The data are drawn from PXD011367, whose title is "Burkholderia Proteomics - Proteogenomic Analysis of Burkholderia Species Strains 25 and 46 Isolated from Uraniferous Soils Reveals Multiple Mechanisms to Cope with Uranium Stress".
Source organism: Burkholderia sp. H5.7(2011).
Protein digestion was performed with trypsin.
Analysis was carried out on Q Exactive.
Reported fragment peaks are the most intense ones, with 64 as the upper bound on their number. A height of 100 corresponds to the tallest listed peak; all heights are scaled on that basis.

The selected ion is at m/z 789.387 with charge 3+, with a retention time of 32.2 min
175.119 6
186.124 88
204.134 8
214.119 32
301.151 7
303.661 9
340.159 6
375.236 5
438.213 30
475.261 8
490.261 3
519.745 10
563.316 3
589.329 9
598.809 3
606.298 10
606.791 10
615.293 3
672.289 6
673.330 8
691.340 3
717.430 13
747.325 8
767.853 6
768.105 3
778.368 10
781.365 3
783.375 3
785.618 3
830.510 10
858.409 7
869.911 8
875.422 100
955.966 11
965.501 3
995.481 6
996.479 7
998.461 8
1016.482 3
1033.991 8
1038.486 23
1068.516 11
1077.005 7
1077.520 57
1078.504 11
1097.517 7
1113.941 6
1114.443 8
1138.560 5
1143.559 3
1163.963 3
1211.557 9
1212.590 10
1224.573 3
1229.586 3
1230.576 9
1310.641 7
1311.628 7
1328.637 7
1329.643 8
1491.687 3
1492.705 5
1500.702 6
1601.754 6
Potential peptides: {"[+57.0215]-GVSGVTAHTGAFSVYPSTDRDGK": 0.70}
What each peak is: y2 204.134 | y4 475.261 | y6 691.340 | y7 778.368 | y8 875.422 | y8 2+ 438.213 | y9 1038.486 | y9 2+ 519.745 | y11 1224.573 | y21 2+ 1077.005 | b2 214.119 | b3 301.151 | b11 995.481 | b13 1229.586 | b13 2+ 615.293 | b14 1328.637 | y6-H2O 673.330 | y8-NH3 858.409 | y19-NH3 2+ 996.479 | y21-NH3 2+ 1068.516 | b4-H2O 340.159 | b13-H2O 1211.557 | b13-H2O 2+ 606.298 | b14-H2O 1310.641 | a2 186.124 | parent-H2O 3+ 783.375 | PSTDRD internal 672.289 | b14 isotope 1329.643